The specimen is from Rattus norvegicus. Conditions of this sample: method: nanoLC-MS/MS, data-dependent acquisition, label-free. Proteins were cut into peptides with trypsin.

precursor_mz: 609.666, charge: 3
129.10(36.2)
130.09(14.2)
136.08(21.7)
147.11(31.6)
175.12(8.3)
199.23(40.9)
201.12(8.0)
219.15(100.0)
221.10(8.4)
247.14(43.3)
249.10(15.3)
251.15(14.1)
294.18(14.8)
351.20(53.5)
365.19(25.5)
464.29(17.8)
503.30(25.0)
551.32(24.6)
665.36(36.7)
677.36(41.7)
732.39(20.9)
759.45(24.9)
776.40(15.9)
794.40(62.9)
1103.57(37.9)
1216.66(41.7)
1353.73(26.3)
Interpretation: VFVQHID[Dehydrated]VLENSLGFK
How sure: 85%
Could also be: another sequence or form (confidence 15%)
Modifications: dehydration on D7
Chemical formula: C86H131N21O23
Theoretical neutral mass: 1825.9727 Da
Intensity explained: 82%
Bond coverage: 11 of 15
Order taken from the database: V1-F2, V3-Q4, D7-L9
Matched peaks:
y1: 147.11
y2: 294.18
y3: 351.20
y4: 464.29
y5: 551.32
y6: 665.36
y7: 794.40
y10: 1103.57
y11: 1216.66
y12: 1353.73
y12^2: 677.36
b2: 247.14
y1-18: 129.10
y1-17: 130.09
y7-18: 776.40
y13-18^2: 732.39
a2: 219.15
int SL: 201.12
int HI: 251.15
int VQH: 365.19